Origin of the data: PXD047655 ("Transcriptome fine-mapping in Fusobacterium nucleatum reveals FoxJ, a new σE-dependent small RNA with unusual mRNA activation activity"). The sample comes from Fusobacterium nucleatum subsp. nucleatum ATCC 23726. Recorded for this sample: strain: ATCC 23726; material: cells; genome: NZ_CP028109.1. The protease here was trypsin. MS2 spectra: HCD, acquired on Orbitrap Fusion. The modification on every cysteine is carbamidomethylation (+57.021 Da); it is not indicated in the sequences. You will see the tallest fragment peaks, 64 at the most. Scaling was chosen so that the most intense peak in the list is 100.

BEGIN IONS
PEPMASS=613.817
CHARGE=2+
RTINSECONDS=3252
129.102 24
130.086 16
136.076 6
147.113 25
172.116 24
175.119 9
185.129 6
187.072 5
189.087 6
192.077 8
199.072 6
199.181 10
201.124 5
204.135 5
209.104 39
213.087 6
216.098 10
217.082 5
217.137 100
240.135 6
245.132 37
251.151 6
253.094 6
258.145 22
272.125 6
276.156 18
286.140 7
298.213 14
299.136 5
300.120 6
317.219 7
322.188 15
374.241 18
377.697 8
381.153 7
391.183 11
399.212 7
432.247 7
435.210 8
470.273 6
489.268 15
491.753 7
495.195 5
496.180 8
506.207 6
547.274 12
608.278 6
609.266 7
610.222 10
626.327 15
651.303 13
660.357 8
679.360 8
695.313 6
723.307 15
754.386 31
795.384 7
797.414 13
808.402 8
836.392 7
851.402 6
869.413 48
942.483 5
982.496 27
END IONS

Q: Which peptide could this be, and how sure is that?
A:
- MLIDGAHDGGIK (99%)

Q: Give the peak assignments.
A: 129.102 -> y1-H2O, 130.086 -> y1-NH3, 147.113 -> y1, 209.104 -> internal-AH, 217.137 -> a2, 245.132 -> b2, 253.094 -> internal-HD, 286.140 -> internal-IDG, 317.219 -> y3, 374.241 -> y4, 377.697 -> y8++, 381.153 -> internal-DGAH, 435.210 -> y9++, 489.268 -> y5, 491.753 -> y10++, 626.327 -> y6, 679.360 -> y7-H2O, 754.386 -> y8, 851.402 -> y9-H2O, 869.413 -> y9, 982.496 -> y10

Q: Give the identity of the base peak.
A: The annotation at m/z 217.137 is a2, which stands for the first 2 residues (ML), charge 1+, minus CO.

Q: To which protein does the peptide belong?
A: Phosphoenolpyruvate-protein phosphotransferase (ptsP, D5RFR8), residues 490 to 501.